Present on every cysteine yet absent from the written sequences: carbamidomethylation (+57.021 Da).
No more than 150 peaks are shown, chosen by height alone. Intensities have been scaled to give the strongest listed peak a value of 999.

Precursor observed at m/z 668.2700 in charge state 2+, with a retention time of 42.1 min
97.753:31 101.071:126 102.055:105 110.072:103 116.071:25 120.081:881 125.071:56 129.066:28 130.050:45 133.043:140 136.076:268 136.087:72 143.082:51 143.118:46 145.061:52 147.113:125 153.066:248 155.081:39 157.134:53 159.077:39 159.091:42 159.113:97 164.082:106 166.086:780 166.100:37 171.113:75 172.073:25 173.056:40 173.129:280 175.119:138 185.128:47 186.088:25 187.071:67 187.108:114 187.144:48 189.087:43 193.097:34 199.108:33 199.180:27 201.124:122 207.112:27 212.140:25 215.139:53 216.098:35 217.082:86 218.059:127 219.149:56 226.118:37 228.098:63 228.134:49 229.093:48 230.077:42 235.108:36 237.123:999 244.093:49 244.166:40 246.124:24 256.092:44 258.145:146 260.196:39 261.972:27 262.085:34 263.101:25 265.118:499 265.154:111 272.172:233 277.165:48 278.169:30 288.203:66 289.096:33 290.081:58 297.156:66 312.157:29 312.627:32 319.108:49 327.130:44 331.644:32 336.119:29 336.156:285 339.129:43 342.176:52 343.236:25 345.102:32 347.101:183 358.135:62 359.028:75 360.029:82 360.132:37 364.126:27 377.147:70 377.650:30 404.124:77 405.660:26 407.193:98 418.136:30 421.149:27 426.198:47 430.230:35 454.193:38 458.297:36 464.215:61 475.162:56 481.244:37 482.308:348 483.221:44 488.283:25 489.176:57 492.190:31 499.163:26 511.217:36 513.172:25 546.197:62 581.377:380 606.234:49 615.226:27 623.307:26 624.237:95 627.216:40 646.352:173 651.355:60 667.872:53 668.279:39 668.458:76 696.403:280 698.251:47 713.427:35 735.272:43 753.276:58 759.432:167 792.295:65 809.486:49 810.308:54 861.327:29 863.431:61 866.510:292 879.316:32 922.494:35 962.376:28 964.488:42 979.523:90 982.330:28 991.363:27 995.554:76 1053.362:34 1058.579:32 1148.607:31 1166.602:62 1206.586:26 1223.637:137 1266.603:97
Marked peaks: y1 +F 166.086 | y2 +V 265.154 | b2 +TY 265.118 | b3 +A 336.156 | b4 +A 407.193 | b5 +G 464.215 | b6 +C 624.237 | b8 +EG 810.308 | b6-18 606.234 | b7-18 735.272 | b8-18 792.295 | a2 237.123 | internal AGC 289.096 | internal GCT 319.108 | internal GCE 347.101 | internal AAGC 360.132 | internal GCEG 404.124 | internal AGCE 418.136 | imm(E) 102.055 | imm(F) 120.081 | imm(C(cam)) 133.043 | imm(Y) 136.076
First choice: TYAAGCEGCTVF
Certainty: 99%
Close rivals: -
Error: -1.3 ppm
Intensity explained: 37%
Backbone bonds with an ion: 8 of 11
Neutral mass: 1334.525 Da
Stretches of unproven order: T1-Y2, E7-G8, C9-T10

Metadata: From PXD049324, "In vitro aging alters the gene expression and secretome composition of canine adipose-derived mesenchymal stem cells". Taxonomy: Canis lupus familiaris. Sample conditions: strain: adipose-derived mesenchymal stem cells; material: secretome (conditioned culture medium); health: healthy donor; medium: serum-free DMEM low glucose, 48 h; extract: TCA/deoxycholate protein precipitation, trypsin digest. Protease for the digest: trypsin. Which instrument? Q Exactive Plus.